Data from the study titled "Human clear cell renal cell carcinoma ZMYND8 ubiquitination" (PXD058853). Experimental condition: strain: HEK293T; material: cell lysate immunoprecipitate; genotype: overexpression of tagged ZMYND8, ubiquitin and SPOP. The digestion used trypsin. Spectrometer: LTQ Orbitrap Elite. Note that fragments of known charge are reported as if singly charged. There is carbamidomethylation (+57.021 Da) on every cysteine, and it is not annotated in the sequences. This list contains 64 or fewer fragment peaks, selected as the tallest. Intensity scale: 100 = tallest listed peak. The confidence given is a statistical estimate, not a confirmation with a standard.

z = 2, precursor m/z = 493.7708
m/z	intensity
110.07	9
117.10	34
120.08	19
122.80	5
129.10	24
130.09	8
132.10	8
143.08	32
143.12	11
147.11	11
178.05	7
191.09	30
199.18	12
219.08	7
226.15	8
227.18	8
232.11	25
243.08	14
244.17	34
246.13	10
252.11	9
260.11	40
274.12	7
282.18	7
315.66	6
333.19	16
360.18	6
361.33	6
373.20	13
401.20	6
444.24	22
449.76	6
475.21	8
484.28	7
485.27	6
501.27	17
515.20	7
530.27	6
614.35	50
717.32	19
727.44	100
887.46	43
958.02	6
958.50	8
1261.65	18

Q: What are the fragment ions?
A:
147.11  y1 +K
244.17  y2 +P
501.27  y4 +QE
614.35  y5 +I
727.44  y6 +L
887.46  y7 +C
444.24  y7(2+)
260.11  b2 +VC
373.20  b3 +L
129.10  y1-18
130.09  y1-17
226.15  y2-18
232.11  a2
199.18  int. LI-28
227.18  int. LI
246.13  int. CL-28
274.12  int. CL

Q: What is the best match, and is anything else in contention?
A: VCLIQEPK
Assignment confidence: firm, 99%
Also possible: none found

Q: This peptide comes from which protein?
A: SURP and G-patch domain-containing protein 2 (SUGP2, Q8IX01), residues 969 to 976.